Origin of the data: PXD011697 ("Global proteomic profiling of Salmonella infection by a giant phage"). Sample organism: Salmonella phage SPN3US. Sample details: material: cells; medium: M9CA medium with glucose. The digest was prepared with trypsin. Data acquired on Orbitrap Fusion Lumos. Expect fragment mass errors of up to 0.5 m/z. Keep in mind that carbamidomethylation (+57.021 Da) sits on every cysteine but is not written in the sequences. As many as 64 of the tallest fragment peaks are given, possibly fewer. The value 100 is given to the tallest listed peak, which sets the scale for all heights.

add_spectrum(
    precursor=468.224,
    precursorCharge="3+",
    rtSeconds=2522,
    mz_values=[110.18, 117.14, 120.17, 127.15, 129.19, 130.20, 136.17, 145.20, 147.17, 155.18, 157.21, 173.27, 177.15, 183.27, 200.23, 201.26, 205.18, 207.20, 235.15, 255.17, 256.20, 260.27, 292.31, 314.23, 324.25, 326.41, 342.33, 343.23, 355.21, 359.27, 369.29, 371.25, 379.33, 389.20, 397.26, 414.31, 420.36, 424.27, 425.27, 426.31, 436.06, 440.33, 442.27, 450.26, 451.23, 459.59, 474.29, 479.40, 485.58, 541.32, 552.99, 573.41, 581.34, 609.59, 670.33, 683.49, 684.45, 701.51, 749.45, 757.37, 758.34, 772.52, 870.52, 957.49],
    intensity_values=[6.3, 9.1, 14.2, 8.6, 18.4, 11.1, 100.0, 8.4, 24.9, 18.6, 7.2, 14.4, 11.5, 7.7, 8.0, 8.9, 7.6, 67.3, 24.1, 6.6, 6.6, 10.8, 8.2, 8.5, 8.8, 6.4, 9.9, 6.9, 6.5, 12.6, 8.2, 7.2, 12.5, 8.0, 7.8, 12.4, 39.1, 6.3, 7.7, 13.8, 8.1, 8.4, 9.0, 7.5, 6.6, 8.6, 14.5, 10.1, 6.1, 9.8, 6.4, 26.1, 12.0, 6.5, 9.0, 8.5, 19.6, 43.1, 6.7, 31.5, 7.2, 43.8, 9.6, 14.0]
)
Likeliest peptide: SGPGFSLSEDHAAK (confident)
Chemical formula: C60H91N17O22 | Monoisotopic mass: 1401.6525 Da | Matched intensity: 31% | Species: Salmonella phage | Precursor neutral mass: 1401.650 Da
Labelled peaks: 147.17 (y1) | 426.31 (y4) | 541.32 (y5) | 670.33 (y6) | 757.37 (y7) | 379.33 (y7++) | 870.52 (y8) | 436.06 (y8++) | 957.49 (y9) | 479.40 (y9++) | 552.99 (y10++) | 581.34 (y11++) | 420.36 (y12+++) | 129.19 (y1-H2O) | 200.23 (y2-H2O) | 201.26 (y2-NH3) | 127.15 (b2-H2O) | 117.14 (a2) | 145.20 (b2 or y3++) | 110.18 (imm. H) | 120.17 (imm. F) | 758.34 (y7 iso1)